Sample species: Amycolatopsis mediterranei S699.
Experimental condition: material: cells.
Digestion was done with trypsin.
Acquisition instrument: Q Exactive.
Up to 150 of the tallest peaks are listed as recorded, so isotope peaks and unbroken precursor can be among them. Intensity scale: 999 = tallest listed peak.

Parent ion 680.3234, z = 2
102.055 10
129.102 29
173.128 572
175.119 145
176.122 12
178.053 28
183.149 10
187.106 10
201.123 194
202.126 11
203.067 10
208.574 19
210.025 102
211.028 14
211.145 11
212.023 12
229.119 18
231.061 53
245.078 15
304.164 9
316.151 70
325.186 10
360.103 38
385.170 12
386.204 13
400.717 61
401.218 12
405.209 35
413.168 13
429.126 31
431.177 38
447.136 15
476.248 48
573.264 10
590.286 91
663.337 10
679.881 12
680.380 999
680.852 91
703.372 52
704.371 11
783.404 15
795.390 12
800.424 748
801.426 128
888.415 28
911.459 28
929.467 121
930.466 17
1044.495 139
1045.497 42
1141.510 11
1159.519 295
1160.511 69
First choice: SLDDEPLNATER
Reliability: 0.99
Molecular formula: C55H90N16O24
Theoretical neutral mass: 1358.6314 Da
Error: +0.6 ppm
Share of listed intensity explained: 67%
Bond coverage: 10 of 11
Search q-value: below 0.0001
Protein: DUF5926 domain-containing protein (RAM_00730, A0A9R0NQA6)
Taxon: Amycolatopsis mediterranei
Residues whose order the peaks leave open: S1-L2
Peak identities:
ion	m/z
y1	175.119
y2	304.164
y3	405.209
y4	476.248
y5	590.286
y6	703.372
y7	800.424
y7²⁺	400.717
y8	929.467
y9	1044.495
y10	1159.519
b2	201.123
b3	316.151
b4	431.177
y5-NH3	573.264
y7-NH3	783.404
y8-H2O	911.459
y10-H2O	1141.510
b4-H2O	413.168
a2	173.128
int. PL-CO	183.149
int. DD-CO	203.067
int. PL	211.145
int. LD	229.119
int. DD	231.061
int. DE	245.078
int. PLN	325.186
int. DDE	360.103
imm. E	102.055
y1 M+1	176.122
b2 M+1	202.126
y7²⁺ M+1	401.218
y6 M+1	704.371
y7 M+1	801.426
y8 M+1	930.466
y9 M+1	1045.497